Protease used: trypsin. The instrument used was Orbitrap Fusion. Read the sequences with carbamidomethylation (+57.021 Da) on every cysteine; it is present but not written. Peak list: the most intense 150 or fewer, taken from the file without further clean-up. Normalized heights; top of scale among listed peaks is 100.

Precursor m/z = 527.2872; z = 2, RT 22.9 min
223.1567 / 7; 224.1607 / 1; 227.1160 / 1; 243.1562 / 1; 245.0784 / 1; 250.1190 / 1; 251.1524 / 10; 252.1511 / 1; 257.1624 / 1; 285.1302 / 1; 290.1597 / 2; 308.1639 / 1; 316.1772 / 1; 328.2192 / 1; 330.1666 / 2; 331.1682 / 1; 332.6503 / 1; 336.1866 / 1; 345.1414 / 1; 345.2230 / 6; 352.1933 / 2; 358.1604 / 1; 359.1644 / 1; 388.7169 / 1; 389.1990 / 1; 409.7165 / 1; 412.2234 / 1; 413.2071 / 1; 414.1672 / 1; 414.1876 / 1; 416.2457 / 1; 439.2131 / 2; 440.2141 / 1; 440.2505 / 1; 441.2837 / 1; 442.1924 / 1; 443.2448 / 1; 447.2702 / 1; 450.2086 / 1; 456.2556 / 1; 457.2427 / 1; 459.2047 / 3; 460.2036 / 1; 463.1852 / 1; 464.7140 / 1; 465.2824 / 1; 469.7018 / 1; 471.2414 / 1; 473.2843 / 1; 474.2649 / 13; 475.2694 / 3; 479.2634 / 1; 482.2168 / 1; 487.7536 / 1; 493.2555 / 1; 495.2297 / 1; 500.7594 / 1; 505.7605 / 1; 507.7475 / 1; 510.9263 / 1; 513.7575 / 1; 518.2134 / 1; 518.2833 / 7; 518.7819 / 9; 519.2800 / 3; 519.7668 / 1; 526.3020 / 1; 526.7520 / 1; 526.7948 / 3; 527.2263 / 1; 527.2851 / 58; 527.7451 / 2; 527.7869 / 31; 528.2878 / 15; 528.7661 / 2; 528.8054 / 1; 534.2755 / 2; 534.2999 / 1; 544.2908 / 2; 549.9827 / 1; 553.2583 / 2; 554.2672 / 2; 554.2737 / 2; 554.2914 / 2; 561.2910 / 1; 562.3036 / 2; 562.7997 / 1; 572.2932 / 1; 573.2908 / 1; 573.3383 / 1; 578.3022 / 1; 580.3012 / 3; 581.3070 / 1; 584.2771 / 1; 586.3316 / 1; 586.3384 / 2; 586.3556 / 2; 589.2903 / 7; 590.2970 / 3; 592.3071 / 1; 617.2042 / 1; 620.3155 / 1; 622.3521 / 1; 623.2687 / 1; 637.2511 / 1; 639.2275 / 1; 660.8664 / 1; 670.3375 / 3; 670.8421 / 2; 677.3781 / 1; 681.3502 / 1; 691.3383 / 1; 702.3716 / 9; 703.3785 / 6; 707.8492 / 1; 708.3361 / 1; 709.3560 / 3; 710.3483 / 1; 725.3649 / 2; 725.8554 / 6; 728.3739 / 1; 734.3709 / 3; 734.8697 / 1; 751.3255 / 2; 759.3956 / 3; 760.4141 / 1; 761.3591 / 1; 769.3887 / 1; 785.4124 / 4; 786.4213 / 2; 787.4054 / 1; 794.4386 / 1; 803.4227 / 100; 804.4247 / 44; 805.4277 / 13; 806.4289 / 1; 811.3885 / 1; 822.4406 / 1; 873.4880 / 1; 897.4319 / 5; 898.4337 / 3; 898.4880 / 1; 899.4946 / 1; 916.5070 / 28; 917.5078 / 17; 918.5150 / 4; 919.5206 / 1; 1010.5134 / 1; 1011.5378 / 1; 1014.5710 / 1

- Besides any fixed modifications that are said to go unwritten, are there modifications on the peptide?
  Nope.

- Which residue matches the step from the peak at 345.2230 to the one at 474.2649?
  The gap comes to 129.0419. The residue that fits is glutamate (E), residue mass 129.0426.

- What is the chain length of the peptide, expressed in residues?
  9 residues long.

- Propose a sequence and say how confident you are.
  1. HITLDEIGR - 99%

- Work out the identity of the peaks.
  223.1567 a2, 224.1607 a2 isotope, 251.1524 b2, 328.2192 internal ITL, 330.1666 internal TLD, 331.1682 internal TLD isotope, 345.2230 y3, 352.1933 b3, 358.1604 internal LDE, 443.2448 internal ITLD, 447.2702 b4-18, 456.2556 y4-18, 457.2427 y4-17, 459.2047 internal TLDE, 460.2036 internal TLDE isotope, 465.2824 b4, 471.2414 internal LDEI, 474.2649 y4, 475.2694 y4 isotope, 518.2833 p-18^2+, 518.7819 p-17^2+, 519.2800 p-17^2+ isotope, 527.2851 p^2+, 527.7869 p^2+ isotope, 528.2878 p^2+ 2nd isotope, 562.3036 b5-18, 580.3012 b5, 581.3070 b5 isotope, 589.2903 y5, 590.2970 y5 isotope, 681.3502 a6, 691.3383 b6-18, 702.3716 y6, 703.3785 y6 isotope, 709.3560 b6, 785.4124 y7-18, 786.4213 y7-18 isotope, 794.4386 a7, 803.4227 y7, 804.4247 y7 isotope, 805.4277 y7 2nd isotope, 806.4289 y7 3rd isotope, 822.4406 b7, 898.4880 y8-18, 899.4946 y8-18 isotope, 916.5070 y8, 917.5078 y8 isotope, 918.5150 y8 2nd isotope, 919.5206 y8 3rd isotope

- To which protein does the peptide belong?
  Translation initiation factor IF-2 (infB, A0A437UCE8, Flavobacterium columnare), residues 753 to 761 (not unique: other genes encoding it, 1).